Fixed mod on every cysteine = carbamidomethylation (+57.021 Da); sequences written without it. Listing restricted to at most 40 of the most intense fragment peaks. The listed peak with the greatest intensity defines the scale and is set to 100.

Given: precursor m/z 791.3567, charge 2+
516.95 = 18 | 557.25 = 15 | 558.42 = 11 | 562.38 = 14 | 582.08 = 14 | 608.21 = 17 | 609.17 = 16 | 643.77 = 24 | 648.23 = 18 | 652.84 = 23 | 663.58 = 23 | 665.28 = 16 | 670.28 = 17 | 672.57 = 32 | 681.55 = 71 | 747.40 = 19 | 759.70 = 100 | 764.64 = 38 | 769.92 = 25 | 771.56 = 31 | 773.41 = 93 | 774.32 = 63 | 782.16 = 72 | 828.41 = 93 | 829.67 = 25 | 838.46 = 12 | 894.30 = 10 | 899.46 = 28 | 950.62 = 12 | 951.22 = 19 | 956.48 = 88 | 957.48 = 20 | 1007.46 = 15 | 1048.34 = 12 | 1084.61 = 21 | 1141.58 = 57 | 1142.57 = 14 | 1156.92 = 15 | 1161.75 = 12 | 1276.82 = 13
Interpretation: GYGYGQGAGTLNM[Oxidation]DR[Label:13C(6)]
Confidence: near certain
Other contenders: n/a
Modifications: oxidation on M13 and a heavy SILAC label on R15
Formula: C59[13C]6H98N20O24S
Theoretical neutral mass: 1580.6985 Da
Mass error: +0.2 ppm
Explained intensity: 48%
Cleavages seen: 10 of 14
Observed mass: 1580.699 Da
Labelled peaks:
557.25 y4+
608.21 b6-H2O+
652.84 y12++
665.28 b7-H2O+
670.28 y5+
681.55 y13++
771.56 y6+
782.16 p-H2O++
828.41 y7+
899.46 y8+
956.48 y9+
957.48 y9+ 13C
1007.46 b11-H2O+
1084.61 y10+
1141.58 y11+
1142.57 y11+ 13C

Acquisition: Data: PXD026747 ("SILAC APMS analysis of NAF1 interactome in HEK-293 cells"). The specimen is from Homo sapiens. Affinity purification of GFP-tagged H/ACA RNP proteins (NAF1, NHP2, GAR1) from inducible HEK293 cells with SILAC labelling against control cells without the tagged protein. The aim is to map the interactome and the assembly intermediates of box H/ACA RNPs. The sample: strain: Flp-In T-REx 293; material: cells; time: 3 h induction. Proteolysis was carried out with trypsin. Data acquired on LTQ Orbitrap Elite. Fragment tolerance: 0.5 m/z.